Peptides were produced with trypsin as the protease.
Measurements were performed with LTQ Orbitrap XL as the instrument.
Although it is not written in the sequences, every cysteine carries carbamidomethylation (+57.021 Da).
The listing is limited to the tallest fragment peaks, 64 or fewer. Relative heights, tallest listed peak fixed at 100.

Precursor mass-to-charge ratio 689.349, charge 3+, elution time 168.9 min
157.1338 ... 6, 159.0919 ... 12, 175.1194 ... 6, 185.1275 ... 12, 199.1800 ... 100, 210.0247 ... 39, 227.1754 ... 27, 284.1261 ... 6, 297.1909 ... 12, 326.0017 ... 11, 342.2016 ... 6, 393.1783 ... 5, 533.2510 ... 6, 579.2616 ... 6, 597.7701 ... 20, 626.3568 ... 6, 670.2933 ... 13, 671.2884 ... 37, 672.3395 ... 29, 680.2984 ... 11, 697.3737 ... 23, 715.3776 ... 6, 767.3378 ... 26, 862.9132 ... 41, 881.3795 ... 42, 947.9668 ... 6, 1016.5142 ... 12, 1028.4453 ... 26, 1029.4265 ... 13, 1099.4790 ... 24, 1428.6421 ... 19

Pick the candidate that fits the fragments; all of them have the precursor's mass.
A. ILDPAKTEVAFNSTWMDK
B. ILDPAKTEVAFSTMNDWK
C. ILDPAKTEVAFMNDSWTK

Choose A, ILDPAKTEVAFNSTWMDK. b and y ions matched: 11 for A, 7 for B and 7 for C.

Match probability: 99%
What each peak is: 159.0919: immonium W, 199.1800: a2+, 227.1754: b2+, 297.1909: internal PAK, 342.2016: b3+, 393.1783: y3+, 579.2616: y4+, 680.2984: y5+, 767.3378: y6+, 862.9132: y15++, 881.3795: y7+, 1028.4453: y8+, 1099.4790: y9+, 1428.6421: y12+